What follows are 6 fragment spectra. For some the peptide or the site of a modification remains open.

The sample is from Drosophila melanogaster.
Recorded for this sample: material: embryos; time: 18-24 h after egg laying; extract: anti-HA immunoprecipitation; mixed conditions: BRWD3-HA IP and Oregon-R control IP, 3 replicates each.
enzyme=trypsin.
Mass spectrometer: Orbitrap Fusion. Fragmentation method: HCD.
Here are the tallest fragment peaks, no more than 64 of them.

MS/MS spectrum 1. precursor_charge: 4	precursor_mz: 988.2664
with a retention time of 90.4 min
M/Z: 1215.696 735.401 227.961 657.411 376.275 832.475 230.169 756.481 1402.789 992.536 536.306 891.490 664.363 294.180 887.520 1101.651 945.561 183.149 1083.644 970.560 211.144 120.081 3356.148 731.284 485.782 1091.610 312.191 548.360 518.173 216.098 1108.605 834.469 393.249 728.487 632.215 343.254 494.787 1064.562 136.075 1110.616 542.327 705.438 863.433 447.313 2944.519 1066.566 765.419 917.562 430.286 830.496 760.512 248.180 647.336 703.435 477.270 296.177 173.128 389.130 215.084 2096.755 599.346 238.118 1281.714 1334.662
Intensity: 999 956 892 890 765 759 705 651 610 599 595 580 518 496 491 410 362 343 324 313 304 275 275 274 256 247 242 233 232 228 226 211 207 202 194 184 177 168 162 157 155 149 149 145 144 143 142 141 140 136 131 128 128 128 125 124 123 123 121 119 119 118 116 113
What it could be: {"(tmt)-LSLNVMTLNPMC(cam)ENVETSQGVPLTVTGVAQC(cam)K(tmt) as its M+1 isotope": "95%"}
Fragment assignments: 376.275: y1 | 536.306: y2 | 664.363: y3 | 735.401: y4 | 834.469: y5 | 891.490: y6 | 992.536: y7 | 1091.610: y8 | 1402.789: y11 | 343.254: b1 | 430.286: b2 | 657.411: b4 | 756.481: b5 | 887.520: b6 | 1101.651: b8 | 1215.696: b9 | 647.336: y3-NH3 | 970.560: b7-H2O | 1083.644: b8-H2O | 728.487: a5 | 183.149: internal PL-CO | 211.144: internal PL | 216.098: internal SQ | 294.180: internal PLT-H2O | 312.191: internal PLT | 389.130: internal PMC(cam) | 518.173: internal PMC(cam)E | 632.215: internal PMC(cam)EN | 731.284: internal PMC(cam)ENV | 230.169: cleaved tag

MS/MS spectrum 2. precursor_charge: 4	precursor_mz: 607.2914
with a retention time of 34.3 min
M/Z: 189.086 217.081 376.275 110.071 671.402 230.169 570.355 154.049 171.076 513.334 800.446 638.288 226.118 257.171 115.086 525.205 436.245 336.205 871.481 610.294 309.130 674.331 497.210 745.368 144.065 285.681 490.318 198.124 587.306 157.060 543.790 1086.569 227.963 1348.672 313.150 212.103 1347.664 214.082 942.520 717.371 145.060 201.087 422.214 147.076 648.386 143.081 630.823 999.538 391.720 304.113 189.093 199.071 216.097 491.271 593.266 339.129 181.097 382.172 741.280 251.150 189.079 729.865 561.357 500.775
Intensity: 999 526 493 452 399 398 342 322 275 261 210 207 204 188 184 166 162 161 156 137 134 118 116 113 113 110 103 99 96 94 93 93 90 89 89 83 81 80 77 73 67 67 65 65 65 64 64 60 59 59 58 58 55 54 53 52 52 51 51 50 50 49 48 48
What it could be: {"SESEGNHLPQSSSSGAAETGHK(tmt)": "99%"}
Fragment assignments: 376.275: y1 | 513.334: y2 | 257.171: y2++ | 570.355: y3 | 285.681: y3++ | 671.402: y4 | 336.205: y4++ | 800.446: y5 | 871.481: y6 | 436.245: y6++ | 942.520: y7 | 999.538: y8 | 1086.569: y9 | 543.790: y9++ | 587.306: y10++ | 630.823: y11++ | 1347.664: y12 | 217.081: b2 | 304.113: b3 | 741.280: b7 | 391.720: y5-H2O++ | 491.271: y8-H2O++ | 199.071: b2-H2O | 189.086: a2 | 115.086: internal AA-CO | 143.081: internal AA | 145.060: internal SG | 198.124: internal PQ-CO | 201.087: internal AE | 216.097: internal QS | 226.118: internal PQ | 251.150: internal HL | 309.130: internal GNH | 313.150: internal PQS | 422.214: internal GNHL | 110.071: H immonium | 230.169: cleaved tag | 1348.672: y12 isotope

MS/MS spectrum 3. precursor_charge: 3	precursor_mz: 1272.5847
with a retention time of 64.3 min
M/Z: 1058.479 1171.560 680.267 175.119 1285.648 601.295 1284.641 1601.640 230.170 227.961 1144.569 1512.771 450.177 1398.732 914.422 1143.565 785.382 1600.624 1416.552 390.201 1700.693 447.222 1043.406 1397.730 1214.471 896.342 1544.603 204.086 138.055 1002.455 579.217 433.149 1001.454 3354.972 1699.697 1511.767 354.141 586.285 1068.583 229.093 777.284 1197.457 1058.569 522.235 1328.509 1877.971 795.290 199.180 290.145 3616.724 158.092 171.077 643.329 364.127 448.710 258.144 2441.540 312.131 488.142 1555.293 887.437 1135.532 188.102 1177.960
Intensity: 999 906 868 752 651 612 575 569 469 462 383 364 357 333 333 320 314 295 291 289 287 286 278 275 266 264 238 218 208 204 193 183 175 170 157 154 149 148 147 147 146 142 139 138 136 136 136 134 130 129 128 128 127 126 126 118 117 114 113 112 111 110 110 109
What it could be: {"(tmt)-C(cam)GPGPSESGIILNGGGGTSSVVGGASNGNFTDTEC(cam)DR as its M+3 isotope": "95%"}
Fragment assignments: 175.119: y1 | 290.145: y2 | 450.177: y3 | 579.217: y4 | 680.267: y5 | 795.290: y6 | 896.342: y7 | 1043.406: y8 | 1214.471: y10 | 1328.509: y11 | 1600.624: y15 | 1699.697: y16 | 390.201: b1 | 447.222: b2 | 601.295: b4 | 785.382: b6 | 914.422: b7 | 1001.454: b8 | 1058.479: b9 | 1171.560: b10 | 1284.641: b11 | 1397.730: b12 | 1511.767: b13 | 158.092: y1-NH3 | 433.149: y3-NH3 | 777.284: y6-H2O | 1197.457: y10-NH3 | 1143.565: a10 | 229.093: internal NGG | 258.144: internal SGI | 230.170: cleaved tag | 1002.455: b8 isotope | 1144.569: a10 isotope | 1285.648: b11 isotope | 1398.732: b12 isotope | 1512.771: b13 isotope | 1601.640: y15 isotope | 1700.693: y16 isotope

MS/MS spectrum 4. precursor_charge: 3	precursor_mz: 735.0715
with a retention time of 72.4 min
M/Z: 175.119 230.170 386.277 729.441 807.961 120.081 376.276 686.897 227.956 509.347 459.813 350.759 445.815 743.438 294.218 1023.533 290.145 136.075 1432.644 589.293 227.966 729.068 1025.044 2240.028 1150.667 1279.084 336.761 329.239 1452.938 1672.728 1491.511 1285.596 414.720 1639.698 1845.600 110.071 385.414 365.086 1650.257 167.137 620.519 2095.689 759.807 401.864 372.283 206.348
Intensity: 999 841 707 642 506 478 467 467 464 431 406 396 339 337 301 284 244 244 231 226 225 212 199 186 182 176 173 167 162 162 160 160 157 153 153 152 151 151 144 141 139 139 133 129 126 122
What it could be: {"(tmt)-K(tmt)LAFVED(-h2o)ELEVAEDR": "45%", "(tmt)-K(tmt)LAFVE(-h2o)DELEVAEDR": "20%", "(tmt)-K(tmt)LAFVEDE(-h2o)LEVAEDR": "20%"}
These differ only in where the modification sits.
Fragment assignments (first sequence): 175.119: y1 | 290.145: y2 | 589.293: y5 | 1285.596: y11 | 1432.644: y12 | 294.218: b1++ | 350.759: b2++ | 386.277: b3++ | 459.813: b4++ | 509.347: b5++ | 686.897: b8++ | 743.438: b9++ | 807.961: b10++ | 729.068: parent-H2O+++ | 120.081: F immonium | 230.170: cleaved tag

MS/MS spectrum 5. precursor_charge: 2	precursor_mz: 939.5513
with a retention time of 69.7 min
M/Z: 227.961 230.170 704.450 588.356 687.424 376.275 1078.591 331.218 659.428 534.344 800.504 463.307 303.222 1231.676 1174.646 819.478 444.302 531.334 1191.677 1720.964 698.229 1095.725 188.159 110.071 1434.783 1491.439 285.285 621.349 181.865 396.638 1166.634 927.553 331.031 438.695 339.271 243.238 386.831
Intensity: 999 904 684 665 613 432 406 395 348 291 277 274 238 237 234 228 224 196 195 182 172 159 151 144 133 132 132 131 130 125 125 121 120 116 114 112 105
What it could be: {"(tmt)-TLSGVIGTTDGIASK(tmt)": "99%"}
Fragment assignments: 376.275: y1 | 463.307: y2 | 534.344: y3 | 704.450: y5 | 819.478: y6 | 1078.591: y9 | 1191.677: y10 | 331.218: b1 | 444.302: b2 | 531.334: b3 | 588.356: b4 | 687.424: b5 | 800.504: b6 | 1174.646: b10 | 1231.676: b11 | 303.222: a1 | 659.428: a5 | 230.170: cleaved tag

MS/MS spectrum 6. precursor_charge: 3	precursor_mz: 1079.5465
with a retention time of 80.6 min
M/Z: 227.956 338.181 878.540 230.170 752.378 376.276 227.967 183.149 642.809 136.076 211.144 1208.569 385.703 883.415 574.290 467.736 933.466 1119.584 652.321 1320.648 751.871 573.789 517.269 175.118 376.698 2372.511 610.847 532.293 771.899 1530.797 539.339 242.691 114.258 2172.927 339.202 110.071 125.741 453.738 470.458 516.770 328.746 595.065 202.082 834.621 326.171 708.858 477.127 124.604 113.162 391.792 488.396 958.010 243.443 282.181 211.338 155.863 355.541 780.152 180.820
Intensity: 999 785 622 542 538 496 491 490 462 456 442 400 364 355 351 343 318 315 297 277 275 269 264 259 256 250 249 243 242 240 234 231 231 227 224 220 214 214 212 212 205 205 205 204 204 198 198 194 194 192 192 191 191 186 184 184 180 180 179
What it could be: {"(tmt)-SQSHTYVNSSISANPLLPIDTAAWDYR as its M+1 isotope": "85%"}
Fragment assignments: 175.118: y1 | 338.181: y2 | 1530.797: y13 | 532.293: b3 | 385.703: b5++ | 933.466: b6 | 516.770: b7++ | 573.789: b8++ | 1320.648: b10 | 652.321: b4-NH3 | 326.171: b4-H2O++ | 752.378: b5-H2O | 376.698: b5-H2O++ | 708.858: b11-NH3++ | 751.871: b12-H2O++ | 110.071: H immonium | 136.076: Y immonium | 230.170: cleaved tag | 517.269: b7++ isotope | 574.290: b8++ isotope